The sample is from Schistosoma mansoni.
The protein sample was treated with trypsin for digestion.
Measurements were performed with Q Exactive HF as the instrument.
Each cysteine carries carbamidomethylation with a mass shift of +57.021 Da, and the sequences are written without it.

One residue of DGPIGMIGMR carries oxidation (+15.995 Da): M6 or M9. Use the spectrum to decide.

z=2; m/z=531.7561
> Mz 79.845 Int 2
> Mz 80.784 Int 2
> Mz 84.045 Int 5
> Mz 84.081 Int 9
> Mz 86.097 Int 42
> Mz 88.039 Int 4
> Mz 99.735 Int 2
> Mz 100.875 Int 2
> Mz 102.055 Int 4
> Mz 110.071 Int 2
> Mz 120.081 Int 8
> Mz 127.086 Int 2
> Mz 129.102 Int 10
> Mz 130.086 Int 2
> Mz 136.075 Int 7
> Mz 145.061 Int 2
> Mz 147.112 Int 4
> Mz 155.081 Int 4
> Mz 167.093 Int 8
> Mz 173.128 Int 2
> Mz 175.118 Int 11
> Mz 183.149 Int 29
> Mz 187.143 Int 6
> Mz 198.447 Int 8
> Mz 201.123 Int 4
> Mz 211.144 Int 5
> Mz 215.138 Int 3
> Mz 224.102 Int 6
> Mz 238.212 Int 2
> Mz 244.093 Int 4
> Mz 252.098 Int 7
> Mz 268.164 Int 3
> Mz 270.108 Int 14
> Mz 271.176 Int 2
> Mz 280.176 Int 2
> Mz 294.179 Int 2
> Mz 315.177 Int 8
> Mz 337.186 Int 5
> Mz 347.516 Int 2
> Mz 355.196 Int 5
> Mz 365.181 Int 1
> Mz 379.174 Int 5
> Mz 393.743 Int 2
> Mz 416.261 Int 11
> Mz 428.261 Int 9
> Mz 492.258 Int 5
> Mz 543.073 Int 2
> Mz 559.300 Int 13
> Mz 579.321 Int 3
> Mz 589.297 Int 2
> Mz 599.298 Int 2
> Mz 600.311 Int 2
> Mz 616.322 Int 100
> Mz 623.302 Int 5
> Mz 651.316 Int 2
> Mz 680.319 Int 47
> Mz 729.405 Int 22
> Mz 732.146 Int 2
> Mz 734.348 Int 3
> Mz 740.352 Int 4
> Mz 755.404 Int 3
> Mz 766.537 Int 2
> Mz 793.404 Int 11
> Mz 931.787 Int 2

y3 at 379.174 and y4 at 492.258 will fit M9 but will not fit M6. The modification is assigned to M9: DGPIGMIGM[+15.9949]R.

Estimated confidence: 0.99
Peak identities: 616.322 y6-CH4SO, 680.319 y6, 86.097 Imm-L/I, 729.405 y7-CH4SO, 270.108 b3, 559.300 y5-CH4SO, 793.404 y7, 175.118 y1, 428.261 y4-CH4SO, 315.177 y3-CH4SO, 252.098 b3-H2O, 492.258 y4, 623.302 y5, 379.174 y3, 88.039 a1, 268.164 internal GPI, 145.061 a2, 365.181 b4-H2O